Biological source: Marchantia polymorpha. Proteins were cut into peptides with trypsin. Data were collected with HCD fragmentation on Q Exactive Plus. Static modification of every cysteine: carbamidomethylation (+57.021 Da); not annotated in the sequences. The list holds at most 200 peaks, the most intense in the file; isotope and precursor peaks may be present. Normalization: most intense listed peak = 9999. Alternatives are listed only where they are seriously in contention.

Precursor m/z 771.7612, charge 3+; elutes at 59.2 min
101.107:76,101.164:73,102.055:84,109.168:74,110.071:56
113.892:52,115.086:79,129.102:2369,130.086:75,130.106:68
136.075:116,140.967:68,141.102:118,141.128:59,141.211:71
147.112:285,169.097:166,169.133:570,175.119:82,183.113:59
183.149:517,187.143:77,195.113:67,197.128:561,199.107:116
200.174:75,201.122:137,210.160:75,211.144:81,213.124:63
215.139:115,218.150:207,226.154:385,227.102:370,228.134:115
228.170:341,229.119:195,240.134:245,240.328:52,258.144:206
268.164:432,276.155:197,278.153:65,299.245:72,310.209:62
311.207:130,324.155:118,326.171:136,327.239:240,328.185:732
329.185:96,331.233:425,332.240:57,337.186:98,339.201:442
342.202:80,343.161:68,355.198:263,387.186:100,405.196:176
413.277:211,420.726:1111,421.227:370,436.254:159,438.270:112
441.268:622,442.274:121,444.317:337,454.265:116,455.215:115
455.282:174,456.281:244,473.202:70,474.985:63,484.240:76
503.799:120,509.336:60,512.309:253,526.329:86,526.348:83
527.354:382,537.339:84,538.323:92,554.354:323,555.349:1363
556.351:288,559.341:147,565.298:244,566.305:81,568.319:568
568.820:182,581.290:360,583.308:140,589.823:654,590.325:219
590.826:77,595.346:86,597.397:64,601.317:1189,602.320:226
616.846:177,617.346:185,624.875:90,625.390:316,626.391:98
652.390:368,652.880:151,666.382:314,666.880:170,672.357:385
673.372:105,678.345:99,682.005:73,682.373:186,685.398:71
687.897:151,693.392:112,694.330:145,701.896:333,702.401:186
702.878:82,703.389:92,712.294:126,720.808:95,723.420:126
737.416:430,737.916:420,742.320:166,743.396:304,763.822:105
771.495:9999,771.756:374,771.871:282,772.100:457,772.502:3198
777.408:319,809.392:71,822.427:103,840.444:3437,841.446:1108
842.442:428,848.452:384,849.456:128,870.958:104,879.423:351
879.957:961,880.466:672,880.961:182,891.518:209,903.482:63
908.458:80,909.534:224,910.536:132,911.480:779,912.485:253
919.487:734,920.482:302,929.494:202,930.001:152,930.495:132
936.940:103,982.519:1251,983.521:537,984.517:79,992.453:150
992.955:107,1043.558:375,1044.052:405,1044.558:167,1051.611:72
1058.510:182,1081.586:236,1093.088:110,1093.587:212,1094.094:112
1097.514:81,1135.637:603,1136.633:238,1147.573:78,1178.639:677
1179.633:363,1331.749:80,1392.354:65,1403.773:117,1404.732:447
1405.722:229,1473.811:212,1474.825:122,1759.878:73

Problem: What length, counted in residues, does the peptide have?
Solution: 22 residues in total.

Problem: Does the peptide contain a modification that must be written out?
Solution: Modifications to report: none.

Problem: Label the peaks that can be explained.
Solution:
m/z 840.44: y8+
m/z 129.10: y1-H2O+
m/z 555.35: b5+
m/z 982.52: y10+
m/z 601.32: y5+
m/z 420.73: y8++
m/z 841.45: y8+ M+1
m/z 879.96: y17++
m/z 911.48: y9+
m/z 328.19: int(VVE)
m/z 1178.64: y12+
m/z 880.47: y17++ M+1
m/z 589.82: y12++
m/z 1135.64: b10+
m/z 169.13: int(VP-CO)
m/z 568.32: b10++
m/z 197.13: int(VP)
m/z 983.52: y10+ M+1
m/z 1404.73: y14+
m/z 339.20: int(PVAA)
m/z 268.16: int(PVA)
m/z 737.42: b14++
m/z 842.44: y8+ M+2
m/z 737.92: b14++ M+1
m/z 1044.05: y20++ M+1
m/z 226.15: int(PK)
m/z 672.36: y6+
m/z 527.35: a5+
m/z 1043.56: y20++
m/z 771.76: prec+++
m/z 421.23: y8++ M+1
m/z 227.10: int(EP)
m/z 1179.63: y12+ M+1
m/z 581.29: int(PKEPE)
m/z 228.17: b2+
m/z 701.90: b13++
m/z 666.38: b12++
m/z 743.40: y7+
m/z 556.35: b5+ M+1
m/z 147.11: y1+
m/z 355.20: int(PKE)
m/z 912.49: y9+ M+1
m/z 240.13: int(AAP)
m/z 456.28: b4+
m/z 565.30: int(PEPVAA)
m/z 327.24: b3+
m/z 1136.63: b10+ M+1
m/z 1081.59: y11+
m/z 602.32: y5+ M+1
m/z 909.53: b8+
m/z 590.33: y12++ M+1
m/z 1093.59: y21++ M+1
m/z 258.14: y2-H2O+
m/z 929.49: y18++
m/z 276.16: y2+
m/z 229.12: int(VE)
m/z 702.40: b13++ M+1
m/z 617.35: b11++ M+1
m/z 568.82: b10++ M+1
m/z 880.96: y17++ M+2
m/z 616.85: b11++
m/z 405.20: y3+
m/z 666.88: b12++ M+1
m/z 1044.56: y20++ M+2
m/z 169.10: int(AP)
m/z 436.25: int(PVAAP)
m/z 930.00: y18++ M+1
m/z 583.31: y5-H2O+
m/z 201.12: int(VE-CO)
m/z 326.17: int(EVP)
m/z 930.50: y18++ M+2
m/z 910.54: b8+ M+1
m/z 503.80: b9++
m/z 141.10: int(AP-CO)
m/z 324.16: int(PEP)
m/z 199.11: int(EP-CO)
m/z 454.27: int(EVPK)
m/z 455.22: int(PVEE)
m/z 1094.09: y21++ M+2
m/z 693.39: b13-NH3++
m/z 438.27: b4-H2O+
m/z 1093.09: y21++
m/z 870.96: y17-H2O++
m/z 822.43: y8-H2O+
m/z 387.19: y3-H2O+
m/z 678.35: int(PKEPEP)
m/z 337.19: int(PAAP)
m/z 329.19: int(VVE) M+1
m/z 538.32: b5-NH3+
m/z 102.06: immonium E
m/z 537.34: b5-H2O+
m/z 211.14: b2-NH3+
m/z 566.31: int(PEPVAA) M+1
m/z 1331.75: b12+
m/z 984.52: y10+ M+2
m/z 590.83: y12++ M+2
m/z 101.11: a1+
m/z 484.24: int(KEPE)
m/z 210.16: b2-H2O+
m/z 200.17: a2+
m/z 130.09: y1-NH3+
m/z 299.25: a3+
m/z 130.11: y1-H2O+ M+1
m/z 310.21: b3-NH3+

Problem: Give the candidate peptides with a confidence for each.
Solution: KVVEVPKEPEPVAAPAAPVEEK, probability 0.99

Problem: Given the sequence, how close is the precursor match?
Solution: The calculated m/z comes out at 771.7615, for an error of -0.4 ppm.

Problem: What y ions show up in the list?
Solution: y1, y2, y3, y5, y6, y7, y8, y9, y10, y11, y12, y14, y17, y18, y20 and y21.